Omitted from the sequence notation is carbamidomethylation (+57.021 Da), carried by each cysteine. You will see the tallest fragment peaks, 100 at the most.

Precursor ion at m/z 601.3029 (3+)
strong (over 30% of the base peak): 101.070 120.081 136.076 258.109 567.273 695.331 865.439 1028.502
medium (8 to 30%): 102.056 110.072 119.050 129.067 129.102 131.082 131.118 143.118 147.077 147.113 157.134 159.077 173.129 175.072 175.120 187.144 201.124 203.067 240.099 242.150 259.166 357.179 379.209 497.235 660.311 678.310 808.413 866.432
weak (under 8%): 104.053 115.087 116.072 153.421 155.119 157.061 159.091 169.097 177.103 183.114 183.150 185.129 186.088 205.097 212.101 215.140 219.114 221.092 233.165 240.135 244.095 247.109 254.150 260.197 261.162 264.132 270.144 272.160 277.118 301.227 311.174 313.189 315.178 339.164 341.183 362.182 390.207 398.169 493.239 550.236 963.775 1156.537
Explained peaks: 101.070 imm(Q) | 104.053 imm(M) | 120.081 imm(F) | 131.082 internal-SA-CO | 136.076 imm(Y) | 147.077 a2 | 157.061 b2-H2O | 157.134 internal-AL-CO | 159.077 internal-SA | 173.129 internal-TV-CO | 175.072 b2 | 175.120 y1 | 177.103 internal-GF-CO | 183.114 internal-TV-H2O | 185.129 internal-AL | 186.088 internal-QG | 201.124 internal-TV | 205.097 internal-GF | 221.092 internal-YG | 242.150 internal-LQ | 254.150 internal-SAL-H2O | 258.109 b3-H2O | 272.160 internal-SAL | 313.189 internal-ALQ | 357.179 b4-H2O | 362.182 y3-NH3 | 379.209 y3 | 567.273 y5 | 678.310 y6-NH3 | 695.331 y6 | 808.413 y7 | 865.439 y8 | 1028.502 y9
Top candidate: SSTVSALQYGLQGMGFR 99%
Modifications: none; Chemical formula: C78H124N22O25S; Theoretical neutral mass: 1800.8829 Da; Matched intensity: 66%; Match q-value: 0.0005; Protein: UDP-N-acetylmuramoylalanine--D-glutamate ligase (murD, A0AAE6IUK7); Protein positions: 125-141; Observed mass: 1800.887 Da

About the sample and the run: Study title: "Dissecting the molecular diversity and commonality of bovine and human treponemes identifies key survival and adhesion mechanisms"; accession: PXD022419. Recorded for this sample: material: cell pellet. The protein sample was treated with trypsin for digestion. Analysis was carried out on Q Exactive.